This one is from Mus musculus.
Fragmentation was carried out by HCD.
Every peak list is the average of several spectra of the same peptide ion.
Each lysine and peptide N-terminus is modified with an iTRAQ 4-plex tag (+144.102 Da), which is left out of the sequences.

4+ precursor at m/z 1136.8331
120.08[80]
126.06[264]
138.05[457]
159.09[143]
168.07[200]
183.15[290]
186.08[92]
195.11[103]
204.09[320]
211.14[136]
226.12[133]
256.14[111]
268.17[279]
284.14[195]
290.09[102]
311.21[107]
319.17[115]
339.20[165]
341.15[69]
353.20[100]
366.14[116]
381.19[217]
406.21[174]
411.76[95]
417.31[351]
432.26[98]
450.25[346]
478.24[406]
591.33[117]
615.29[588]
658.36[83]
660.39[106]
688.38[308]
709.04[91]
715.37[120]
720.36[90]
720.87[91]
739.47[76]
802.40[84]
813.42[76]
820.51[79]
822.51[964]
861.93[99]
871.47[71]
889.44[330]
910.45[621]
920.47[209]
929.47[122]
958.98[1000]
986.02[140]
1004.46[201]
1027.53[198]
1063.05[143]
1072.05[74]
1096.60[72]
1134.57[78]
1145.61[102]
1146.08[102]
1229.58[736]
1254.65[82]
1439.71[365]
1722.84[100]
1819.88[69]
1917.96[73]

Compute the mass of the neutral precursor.
Result 4543.303 Da; calc: (m/z − 1.00728) × 4.

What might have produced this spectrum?
KPPGAT[+79.9663]PPGTPATTSQLTAFPLGAPPPWPIPQDSSGPELGSR, probability 98%

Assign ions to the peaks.
y3 at 319.17, y4 at 432.26, y6 at 658.36, y7 at 715.37, y8 at 802.40, y9 at 889.44, y10 at 1004.46, y12 at 1229.58, y12(2+) at 615.29, y14 at 1439.71, y14(2+) at 720.36, y16 at 1722.84, y16(2+) at 861.93, y17 at 1819.88, y17(2+) at 910.45, y18(2+) at 958.98, b1 at 417.31, b5 at 739.47, b12(2+) at 720.87, b16(2+) at 929.47, b17(2+) at 986.02, b19(2+) at 1072.05, b20(2+) at 1145.61, b6-H3PO4 at 822.51, b6-H3PO4(2+) at 411.76, b10-H2O at 1254.65, b18-H2O(2+) at 1027.53, b19-H2O(2+) at 1063.05, int. PL-CO at 183.15, int. PP at 195.11, int. PL at 211.14, int. PQ at 226.12, int. PW-CO at 256.14, int. PLG at 268.17, int. PW at 284.14, int. IPQ at 339.20, int. PQD at 341.15, int. PPW at 381.19, int. PPPW at 478.24, int. PPWPI at 591.33, int. PPPWPI at 688.38, immonium F at 120.08, immonium W at 159.09

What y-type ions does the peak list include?
y3, y4, y6, y7, y8, y9, y10, y12, y14, y16, y17 and y18.

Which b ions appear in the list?
b1, b5, b12, b16, b17, b19 and b20.

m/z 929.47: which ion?
The peak at m/z 929.47 is assigned to b16(2+), which represents the first 16 residues (KPPGATPPGTPATTSQ), charge 2+.